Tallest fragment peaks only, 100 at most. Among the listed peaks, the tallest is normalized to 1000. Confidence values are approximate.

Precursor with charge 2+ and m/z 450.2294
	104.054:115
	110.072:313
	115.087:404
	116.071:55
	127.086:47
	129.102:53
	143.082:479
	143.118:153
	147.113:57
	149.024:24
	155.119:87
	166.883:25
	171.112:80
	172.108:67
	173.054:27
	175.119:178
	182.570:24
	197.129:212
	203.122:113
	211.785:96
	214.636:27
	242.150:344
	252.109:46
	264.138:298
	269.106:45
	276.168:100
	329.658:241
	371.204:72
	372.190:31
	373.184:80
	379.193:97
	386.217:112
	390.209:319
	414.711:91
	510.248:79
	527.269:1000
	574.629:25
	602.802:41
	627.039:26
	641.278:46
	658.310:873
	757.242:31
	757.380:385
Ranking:
- AAVMHNTR | 99%
Bonds covered: 7 of 7
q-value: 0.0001
Protein match: Sorbitol dehydrogenase (gutB, Q06004)
Protein positions: 11-18
Protein's organism: Bacillus subtilis
Measured neutral mass: 898.444 Da
Order not fixed by the main ion series: none
Matched peaks:
mz,ion
104.054,immonium M
110.072,immonium H
115.087,a2
143.082,b2
143.118,int. AV-CO
171.112,int. AV
175.119,y1
242.150,b3
252.109,int. HN
264.138,y4++
269.106,int. MH
276.168,y2
329.658,y5++
379.193,y6++
390.209,y3
414.711,y7++
510.248,b5
527.269,y4
641.278,y5-NH3
658.310,y5
757.380,y6

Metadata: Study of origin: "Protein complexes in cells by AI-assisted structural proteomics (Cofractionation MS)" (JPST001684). organism=Bacillus subtilis subsp. subtilis str. 168. The sample: strain: 168. The digestion used trypsin. Mass spectrometer used: Q Exactive.